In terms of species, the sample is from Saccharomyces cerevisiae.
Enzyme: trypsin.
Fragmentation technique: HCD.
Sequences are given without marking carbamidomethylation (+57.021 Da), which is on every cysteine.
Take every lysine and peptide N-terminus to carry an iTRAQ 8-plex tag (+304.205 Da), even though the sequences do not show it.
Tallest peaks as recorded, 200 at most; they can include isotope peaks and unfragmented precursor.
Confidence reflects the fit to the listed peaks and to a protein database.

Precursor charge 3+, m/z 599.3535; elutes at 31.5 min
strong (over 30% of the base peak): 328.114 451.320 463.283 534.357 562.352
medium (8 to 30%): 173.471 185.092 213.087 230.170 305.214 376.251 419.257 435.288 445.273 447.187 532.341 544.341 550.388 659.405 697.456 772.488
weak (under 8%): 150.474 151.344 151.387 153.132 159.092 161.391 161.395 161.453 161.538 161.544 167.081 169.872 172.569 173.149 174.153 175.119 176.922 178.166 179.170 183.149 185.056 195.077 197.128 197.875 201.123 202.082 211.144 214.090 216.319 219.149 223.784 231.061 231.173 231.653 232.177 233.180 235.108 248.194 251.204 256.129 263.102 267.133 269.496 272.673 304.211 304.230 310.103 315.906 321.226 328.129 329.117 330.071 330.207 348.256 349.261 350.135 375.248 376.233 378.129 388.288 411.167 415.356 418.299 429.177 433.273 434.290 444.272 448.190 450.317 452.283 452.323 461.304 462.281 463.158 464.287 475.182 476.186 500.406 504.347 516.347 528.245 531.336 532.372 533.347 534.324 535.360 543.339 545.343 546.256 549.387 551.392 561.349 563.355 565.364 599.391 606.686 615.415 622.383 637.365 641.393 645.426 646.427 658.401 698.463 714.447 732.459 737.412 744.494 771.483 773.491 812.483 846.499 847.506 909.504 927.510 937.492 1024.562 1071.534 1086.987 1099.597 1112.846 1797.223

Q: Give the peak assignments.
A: b3+ (562.352) | b2+ (463.283) | internal PDD (328.114) | y1+ (451.320) | a3+ (534.357) | b1+ (376.251) | y2+ (550.388) | b3-H2O+ (544.341) | internal PD (213.087) | b2-H2O+ (445.273) | b5+ (772.488) | internal PD-CO (185.092) | whole tag (305.214) | b4+ (659.405) | a2+ (435.288) | y3+ (697.456) | internal PI-CO (183.149) | a1+ (348.256) | a5+ (744.494) | internal PDDF (475.182) | b3+ 13C (563.355) | y5+ (927.510) | y4+ (812.483) | internal DF-CO (235.108) | y6+ (1024.562) | y1+ 13C (452.323) | internal PDD 13C (329.117) | b2+ 13C (464.287) | a3+ 13C (535.360) | b5+ 13C (773.491) | internal DD (231.061) | y2+ 13C (551.392) | internal DF (263.102) | internal PI (211.144) | internal DDF (378.129) | b4-H2O+ (641.393) | internal PD 13C (214.090) | b3-H2O+ 13C (545.343) | y3+ 13C (698.463) | internal PDDF 13C (476.186) | y1-NH3+ (434.290) | y2-H2O+ (532.372) | y5-H2O+ (909.504) | b8+ (1099.597) | a1+ 13C (349.261) | internal VP (197.128)

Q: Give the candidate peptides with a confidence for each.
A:
1. ASVPIPDDFVK	confident, 99%

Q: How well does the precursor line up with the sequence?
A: Computed m/z 599.3520, giving +2.5 ppm error.

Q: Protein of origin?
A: Deoxyhypusine synthase (DYS1, P38791), residues 19 to 29.

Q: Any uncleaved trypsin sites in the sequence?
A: Missed sites: 0.

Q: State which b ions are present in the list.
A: b1, b2, b3, b4, b5 and b8.